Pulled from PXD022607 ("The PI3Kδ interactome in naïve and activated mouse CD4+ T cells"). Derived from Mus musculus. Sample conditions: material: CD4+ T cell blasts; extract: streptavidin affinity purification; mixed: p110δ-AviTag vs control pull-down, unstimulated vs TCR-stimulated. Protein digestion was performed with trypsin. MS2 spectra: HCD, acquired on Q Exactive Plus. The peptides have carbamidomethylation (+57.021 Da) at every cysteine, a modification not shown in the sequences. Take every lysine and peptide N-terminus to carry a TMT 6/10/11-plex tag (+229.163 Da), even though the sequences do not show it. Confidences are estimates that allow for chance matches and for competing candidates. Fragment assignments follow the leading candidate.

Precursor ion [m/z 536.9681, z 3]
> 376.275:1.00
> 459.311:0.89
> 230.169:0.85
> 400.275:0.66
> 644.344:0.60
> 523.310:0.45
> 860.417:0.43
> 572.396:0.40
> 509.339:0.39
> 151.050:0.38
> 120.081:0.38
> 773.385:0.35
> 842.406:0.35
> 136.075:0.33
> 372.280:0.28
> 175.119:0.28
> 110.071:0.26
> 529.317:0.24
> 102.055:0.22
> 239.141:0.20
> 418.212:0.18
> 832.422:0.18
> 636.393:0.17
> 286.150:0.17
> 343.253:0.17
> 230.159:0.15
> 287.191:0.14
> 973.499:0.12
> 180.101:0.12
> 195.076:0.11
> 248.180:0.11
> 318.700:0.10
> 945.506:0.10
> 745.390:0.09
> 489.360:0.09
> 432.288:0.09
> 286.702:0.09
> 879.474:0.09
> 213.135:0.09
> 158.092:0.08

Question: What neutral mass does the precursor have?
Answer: A neutral mass of 1607.882 Da follows from (m/z − 1.00728) × 3.

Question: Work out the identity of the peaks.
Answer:
376.275 → y1
523.310 → y2
636.393 → y3
318.700 → y3++
343.253 → b1
400.275 → b2
529.317 → b3
644.344 → b4
773.385 → b5
860.417 → b6
973.499 → b7
459.311 → y2-CH4SO
572.396 → y3-CH4SO
286.702 → y3-CH4SO++
842.406 → b6-H2O
372.280 → a2
745.390 → a5
832.422 → a6
945.506 → a7
102.055 → Imm-E
230.169 → tag ion

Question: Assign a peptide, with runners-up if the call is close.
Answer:
  LGEDESLLM(ox)K | 99%

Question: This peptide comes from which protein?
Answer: Serine/threonine-protein phosphatase 6 regulatory subunit 3 (Ppp6r3, Q922D4), residues 96 to 105.